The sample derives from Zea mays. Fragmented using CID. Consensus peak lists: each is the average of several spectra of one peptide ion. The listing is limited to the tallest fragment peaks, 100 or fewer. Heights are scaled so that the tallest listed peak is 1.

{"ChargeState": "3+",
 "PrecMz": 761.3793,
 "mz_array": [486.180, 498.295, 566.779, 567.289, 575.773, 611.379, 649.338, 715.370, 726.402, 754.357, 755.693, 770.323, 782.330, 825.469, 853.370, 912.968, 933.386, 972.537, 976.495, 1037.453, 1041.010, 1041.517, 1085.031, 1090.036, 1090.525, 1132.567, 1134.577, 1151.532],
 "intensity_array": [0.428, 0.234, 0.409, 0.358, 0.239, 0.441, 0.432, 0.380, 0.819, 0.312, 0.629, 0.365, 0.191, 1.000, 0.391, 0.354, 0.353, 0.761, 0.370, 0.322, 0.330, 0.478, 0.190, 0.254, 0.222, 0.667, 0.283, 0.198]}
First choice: NSEQSVHAPSIC[Carbamidomethyl]FVDLHTLK
Match confidence: 99%
Modifications: carbamidomethylation on C12; Elemental formula: C99H156N28O32S; Bond coverage: 11 of 19; Order not shown by the fragments: N1-S2, Q4-H7, P9-S10, H17-K20
What each peak is: y4 = 498.295 | y9²⁺ = 566.779 | y9²⁺ M+1 = 567.289 | b11²⁺ = 575.773 | y5 = 611.379 | y12²⁺ = 715.370 | y6 = 726.402 | parent-NH3³⁺ = 755.693 | b7 = 782.330 | y7 = 825.469 | b8 = 853.370 | b9-NH3 = 933.386 | y8 = 972.537 | y17²⁺ = 976.495 | b10 = 1037.453 | y18²⁺ = 1041.010 | y18²⁺ M+1 = 1041.517 | y9 = 1132.567